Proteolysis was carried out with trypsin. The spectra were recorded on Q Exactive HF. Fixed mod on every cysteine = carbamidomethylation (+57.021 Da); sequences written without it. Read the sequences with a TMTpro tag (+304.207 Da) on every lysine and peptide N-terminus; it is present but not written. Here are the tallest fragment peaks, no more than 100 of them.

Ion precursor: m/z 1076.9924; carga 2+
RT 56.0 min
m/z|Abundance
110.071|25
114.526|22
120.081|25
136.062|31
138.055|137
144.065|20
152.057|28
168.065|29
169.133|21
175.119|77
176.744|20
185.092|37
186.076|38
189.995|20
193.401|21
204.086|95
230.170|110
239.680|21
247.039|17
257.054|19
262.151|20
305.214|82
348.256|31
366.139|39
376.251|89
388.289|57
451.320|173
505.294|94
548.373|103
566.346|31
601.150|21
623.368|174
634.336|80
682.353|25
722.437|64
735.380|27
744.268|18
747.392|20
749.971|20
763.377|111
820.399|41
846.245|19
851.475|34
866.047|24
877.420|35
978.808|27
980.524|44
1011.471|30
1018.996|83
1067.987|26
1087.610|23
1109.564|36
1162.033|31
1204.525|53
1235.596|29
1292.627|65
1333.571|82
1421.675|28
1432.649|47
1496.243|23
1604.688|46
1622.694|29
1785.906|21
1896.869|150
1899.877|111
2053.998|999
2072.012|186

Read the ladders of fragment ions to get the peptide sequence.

The precursor at m/z 1076.9924, charge 2+, has a neutral mass of 2151.970 Da.

y series from the C-terminal end, starting value H2O + H+ (19.018):
y1 451.320: +432.302 = K(+304.21)
y2 566.346: +115.026 = D
y3 623.368: +57.022 = G
y4 722.437: +99.069 = V
y5 851.475: +129.038 = E
y6 980.524: +129.049 = E
y7 1109.564: +129.040 = E
From the final y ion to the full peptide (MH+): 1043.41 = an open gap

With a proton (1.007) as the starting point, the b ladder from the N-terminus reads:
b1 376.251: +375.244 = A with the terminal +304.21
b2 505.294: +129.043 = E
b3 634.336: +129.042 = E
b4 763.377: +129.041 = E
b5 820.399: +57.022 = G
b6 877.420: +57.021 = G

Across the two ladders, b 877.420 to the complement of y 1109.564: 167.00 = S(+79.97)

The peptide matched here is AEEEGGS(ph)EEEVGDK; its mass is calculated as 2151.971 Da.

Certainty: 99%
Ions assigned:
451.320,y1
566.346,y2
623.368,y3
722.437,y4
851.475,y5
980.524,y6
1109.564,y7
376.251,b1
505.294,b2
634.336,b3
763.377,b4
820.399,b5
877.420,b6
1235.596,y9-H3PO4
1292.627,y10-H3PO4
1421.675,y11-H3PO4
1204.525,b9-H3PO4
1432.649,b11-H3PO4
1604.688,b13-H3PO4
348.256,a1
735.380,a4
1067.987,precursor-H2O 2+
305.214,tag ion